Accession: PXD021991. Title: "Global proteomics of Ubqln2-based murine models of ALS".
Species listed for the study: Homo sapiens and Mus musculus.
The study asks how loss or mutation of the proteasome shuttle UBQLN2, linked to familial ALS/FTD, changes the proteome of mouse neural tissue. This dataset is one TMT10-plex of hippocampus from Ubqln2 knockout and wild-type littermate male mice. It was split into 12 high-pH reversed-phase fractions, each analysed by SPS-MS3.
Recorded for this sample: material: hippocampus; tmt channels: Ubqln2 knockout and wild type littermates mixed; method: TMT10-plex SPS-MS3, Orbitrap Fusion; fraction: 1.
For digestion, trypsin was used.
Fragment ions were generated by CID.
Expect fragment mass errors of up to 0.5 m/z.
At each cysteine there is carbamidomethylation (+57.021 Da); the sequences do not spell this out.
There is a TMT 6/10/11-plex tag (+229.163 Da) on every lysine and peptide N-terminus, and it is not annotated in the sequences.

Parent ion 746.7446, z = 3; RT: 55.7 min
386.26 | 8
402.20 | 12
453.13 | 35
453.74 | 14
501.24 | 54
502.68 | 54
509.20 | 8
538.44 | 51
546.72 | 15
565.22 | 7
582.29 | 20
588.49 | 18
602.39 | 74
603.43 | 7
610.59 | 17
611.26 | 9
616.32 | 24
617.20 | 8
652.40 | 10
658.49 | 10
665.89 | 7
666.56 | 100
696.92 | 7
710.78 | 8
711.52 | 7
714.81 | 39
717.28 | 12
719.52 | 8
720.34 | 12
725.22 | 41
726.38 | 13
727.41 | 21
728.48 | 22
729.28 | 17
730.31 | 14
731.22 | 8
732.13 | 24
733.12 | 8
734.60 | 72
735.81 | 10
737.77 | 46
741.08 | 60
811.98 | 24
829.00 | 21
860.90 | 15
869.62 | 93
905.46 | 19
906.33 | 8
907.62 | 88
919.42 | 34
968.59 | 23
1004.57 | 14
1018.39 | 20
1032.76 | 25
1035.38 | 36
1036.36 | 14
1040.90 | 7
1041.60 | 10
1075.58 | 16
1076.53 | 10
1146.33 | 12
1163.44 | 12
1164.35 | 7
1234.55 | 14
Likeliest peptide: RPVPPEVAQQYQDVVQR (99%)
Molecular formula: C96[13C]4H161N28[15N]O29; Mass error: +0.0 ppm; Species: Mus musculus; Precursor neutral mass: 2237.212 Da; Order taken from the database: P2-V3, Y11-Q12
Labelled peaks:
666.56  b10^2+
869.62  b13^2+
602.39  b9^2+
502.68  b7^2+
501.24  y4
538.44  b8^2+
1035.38  y8
453.13  b6^2+
919.42  b14^2+
1032.76  b16^2+
616.32  y5
732.13  y12^2+
811.98  b12^2+
968.59  b15^2+
829.00  y14^2+
1018.39  y8-17
582.29  b3 or y9^2+
905.46  b6
1075.58  b8
1036.36  y8 isotope
1004.57  b7
1234.55  y10
1163.44  y9
402.20  y3
1076.53  b8 isotope
509.20  y8-18^2+
906.33  b6 isotope
386.26  b1
617.20  y5 isotope
565.22  b3-17
1164.35  y9 isotope